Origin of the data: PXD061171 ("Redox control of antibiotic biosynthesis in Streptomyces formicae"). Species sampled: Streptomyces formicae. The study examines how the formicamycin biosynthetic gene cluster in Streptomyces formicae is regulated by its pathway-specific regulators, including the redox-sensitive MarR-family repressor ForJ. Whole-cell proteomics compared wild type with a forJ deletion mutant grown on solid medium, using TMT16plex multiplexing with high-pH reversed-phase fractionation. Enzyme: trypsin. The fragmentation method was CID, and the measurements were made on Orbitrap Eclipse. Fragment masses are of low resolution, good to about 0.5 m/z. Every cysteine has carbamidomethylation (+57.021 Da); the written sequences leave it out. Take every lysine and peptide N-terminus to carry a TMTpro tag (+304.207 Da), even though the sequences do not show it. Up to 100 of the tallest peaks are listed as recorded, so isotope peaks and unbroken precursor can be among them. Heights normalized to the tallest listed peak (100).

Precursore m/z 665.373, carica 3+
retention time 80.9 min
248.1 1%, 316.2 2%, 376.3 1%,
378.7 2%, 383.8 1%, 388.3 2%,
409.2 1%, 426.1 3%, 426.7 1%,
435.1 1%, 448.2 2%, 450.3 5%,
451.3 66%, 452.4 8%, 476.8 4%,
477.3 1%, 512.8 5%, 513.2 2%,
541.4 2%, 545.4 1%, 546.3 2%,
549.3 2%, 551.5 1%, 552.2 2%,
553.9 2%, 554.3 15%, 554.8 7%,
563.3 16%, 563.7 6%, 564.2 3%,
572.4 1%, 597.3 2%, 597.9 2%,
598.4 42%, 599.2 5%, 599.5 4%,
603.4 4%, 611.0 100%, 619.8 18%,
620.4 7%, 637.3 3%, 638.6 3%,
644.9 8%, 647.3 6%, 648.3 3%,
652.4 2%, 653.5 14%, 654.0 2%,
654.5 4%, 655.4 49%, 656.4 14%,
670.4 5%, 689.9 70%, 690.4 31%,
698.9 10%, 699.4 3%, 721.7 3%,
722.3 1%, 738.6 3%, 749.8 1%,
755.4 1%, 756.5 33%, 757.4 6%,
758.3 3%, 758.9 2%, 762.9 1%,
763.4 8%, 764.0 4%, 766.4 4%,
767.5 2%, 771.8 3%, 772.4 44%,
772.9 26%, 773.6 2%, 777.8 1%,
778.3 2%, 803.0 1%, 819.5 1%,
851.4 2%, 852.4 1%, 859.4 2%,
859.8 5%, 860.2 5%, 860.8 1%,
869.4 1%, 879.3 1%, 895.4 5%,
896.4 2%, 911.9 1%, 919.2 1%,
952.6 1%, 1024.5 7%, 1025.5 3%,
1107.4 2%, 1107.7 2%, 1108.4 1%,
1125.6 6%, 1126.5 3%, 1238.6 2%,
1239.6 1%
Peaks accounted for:
448.2 → b6^2+
451.3 → y1
452.4 → y1 iso1
512.8 → b7^2+
554.3 → b8-H2O^2+
563.3 → b8^2+
598.4 → y2
603.4 → b4
611.0 → b9-H2O^2+
619.8 → b9^2+
655.4 → y3
656.4 → y3 iso1
670.4 → b10^2+
689.9 → b11-H2O^2+
698.9 → b11^2+
756.5 → y4
757.4 → y4 iso1
763.4 → b12-H2O^2+
766.4 → b5
767.5 → b5 iso1
772.4 → b12^2+
895.4 → b6
896.4 → b6 iso1
1024.5 → b7
1025.5 → b7 iso1
1125.6 → b8
1126.5 → b8 iso1
1238.6 → b9
1239.6 → b9 iso1
Sequences that fit:
1) AGLGYEETLTGFK, probability 99%
Intensity explained: 70%
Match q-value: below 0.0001
Neutral mass: 1993.097 Da